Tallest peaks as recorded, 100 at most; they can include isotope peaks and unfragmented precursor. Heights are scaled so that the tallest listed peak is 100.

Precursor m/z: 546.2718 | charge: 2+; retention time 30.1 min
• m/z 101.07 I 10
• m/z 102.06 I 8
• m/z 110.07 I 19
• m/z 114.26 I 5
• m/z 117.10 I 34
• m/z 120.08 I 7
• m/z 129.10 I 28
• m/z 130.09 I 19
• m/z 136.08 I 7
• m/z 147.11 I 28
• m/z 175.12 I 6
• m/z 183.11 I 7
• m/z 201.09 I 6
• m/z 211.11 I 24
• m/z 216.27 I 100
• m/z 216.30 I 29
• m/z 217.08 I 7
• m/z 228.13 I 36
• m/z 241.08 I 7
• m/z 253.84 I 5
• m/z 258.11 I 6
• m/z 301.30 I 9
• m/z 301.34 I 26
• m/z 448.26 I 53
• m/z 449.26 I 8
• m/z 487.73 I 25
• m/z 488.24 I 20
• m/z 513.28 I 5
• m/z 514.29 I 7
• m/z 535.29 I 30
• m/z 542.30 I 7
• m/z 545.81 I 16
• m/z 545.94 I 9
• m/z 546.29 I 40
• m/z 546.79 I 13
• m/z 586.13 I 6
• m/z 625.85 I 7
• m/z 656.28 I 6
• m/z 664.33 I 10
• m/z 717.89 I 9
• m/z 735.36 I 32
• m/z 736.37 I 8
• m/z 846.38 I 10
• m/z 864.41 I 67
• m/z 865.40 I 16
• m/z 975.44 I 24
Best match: VQEAESPGFK
Conf.: 99%
Precursor mass error: -0.4 ppm | Backbone bonds with an ion: 6 of 9 | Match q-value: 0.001 | Source protein: Sodium-dependent phosphate transporter 2 (Slc20a2, Q80UP8) | Observed mass: 1090.529 Da
Annotated peaks:
101.07 → immonium Q
102.06 → immonium E
120.08 → immonium F
129.10 → y1-H2O
130.09 → y1-NH3
147.11 → y1
201.09 → int(EA)
211.11 → b2-NH3
217.08 → int(ES)
228.13 → b2
258.11 → int(QE)
448.26 → y4
449.26 → y4 isotope
487.73 → y9-H2O^2
488.24 → y9-H2O^2 isotope
535.29 → y5
664.33 → y6
735.36 → y7
864.41 → y8
975.44 → y9-NH3

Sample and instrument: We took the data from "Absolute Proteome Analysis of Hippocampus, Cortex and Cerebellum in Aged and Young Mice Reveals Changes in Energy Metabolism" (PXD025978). Sample: Mus musculus. Sample conditions: strain: C57BL/10J; extract: SDS lysate, MED FASP LysC and trypsin digest. Proteins were proteolysed with trypsin. How were the spectra acquired? On Q Exactive HF, using HCD.